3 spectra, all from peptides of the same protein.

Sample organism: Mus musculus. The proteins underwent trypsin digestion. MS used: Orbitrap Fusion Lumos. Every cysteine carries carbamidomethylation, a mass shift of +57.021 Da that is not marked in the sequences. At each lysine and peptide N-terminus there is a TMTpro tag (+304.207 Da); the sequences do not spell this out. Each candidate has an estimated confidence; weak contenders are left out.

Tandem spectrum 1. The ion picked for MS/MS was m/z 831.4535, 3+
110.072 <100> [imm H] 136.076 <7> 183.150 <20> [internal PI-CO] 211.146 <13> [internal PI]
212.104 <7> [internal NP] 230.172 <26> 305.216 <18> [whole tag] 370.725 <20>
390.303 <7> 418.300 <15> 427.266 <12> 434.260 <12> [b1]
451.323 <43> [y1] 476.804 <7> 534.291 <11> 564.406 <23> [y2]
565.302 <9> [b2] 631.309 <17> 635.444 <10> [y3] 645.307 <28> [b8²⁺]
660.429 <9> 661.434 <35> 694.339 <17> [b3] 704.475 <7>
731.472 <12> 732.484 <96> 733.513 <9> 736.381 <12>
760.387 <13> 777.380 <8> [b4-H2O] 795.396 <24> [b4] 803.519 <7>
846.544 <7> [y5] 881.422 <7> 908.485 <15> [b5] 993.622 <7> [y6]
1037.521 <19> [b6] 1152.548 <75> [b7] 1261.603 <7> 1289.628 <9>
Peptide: EMETLEDHPIFNPAIK
Conf.: confident

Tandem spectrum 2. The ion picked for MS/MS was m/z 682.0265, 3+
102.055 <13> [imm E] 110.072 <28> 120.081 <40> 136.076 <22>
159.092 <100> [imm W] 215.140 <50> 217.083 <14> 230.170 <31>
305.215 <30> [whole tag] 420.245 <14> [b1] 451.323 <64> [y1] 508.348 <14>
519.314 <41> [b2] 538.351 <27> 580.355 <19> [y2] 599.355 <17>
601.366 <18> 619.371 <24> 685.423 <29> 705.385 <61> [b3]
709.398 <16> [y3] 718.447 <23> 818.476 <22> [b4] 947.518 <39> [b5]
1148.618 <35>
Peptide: DVWLEWSDEEK
Conf.: confident
Probable second peptide in the scan: NVTVTDVDIVFSK, 3+, precursor 682.40. Ions: 538.351 [y2]; 619.371 [b3]; 685.423 [y3]; 718.447 [b4]; 1148.618 [b8]

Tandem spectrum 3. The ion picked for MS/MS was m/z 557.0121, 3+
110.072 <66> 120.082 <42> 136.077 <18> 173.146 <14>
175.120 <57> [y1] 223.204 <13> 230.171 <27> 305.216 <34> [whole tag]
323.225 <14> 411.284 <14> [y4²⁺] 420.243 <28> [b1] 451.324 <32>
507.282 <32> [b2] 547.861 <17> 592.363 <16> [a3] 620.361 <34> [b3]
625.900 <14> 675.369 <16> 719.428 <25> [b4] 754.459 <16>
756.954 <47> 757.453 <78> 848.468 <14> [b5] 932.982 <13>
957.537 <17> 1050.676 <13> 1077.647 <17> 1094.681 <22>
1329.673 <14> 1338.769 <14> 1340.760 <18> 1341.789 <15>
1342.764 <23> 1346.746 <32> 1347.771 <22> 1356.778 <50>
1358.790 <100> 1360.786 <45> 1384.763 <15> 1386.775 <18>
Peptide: DSIVETLKR
Conf.: confident

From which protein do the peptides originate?
ATP-dependent RNA helicase DHX29 (Dhx29, Q6PGC1).

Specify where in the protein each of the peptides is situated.
EMETLEDHPIFNPAIK (301-316), DVWLEWSDEEK (462-472), DSIVETLKR (578-586).

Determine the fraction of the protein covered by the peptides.
A total of 36 of 1365 residues (3%).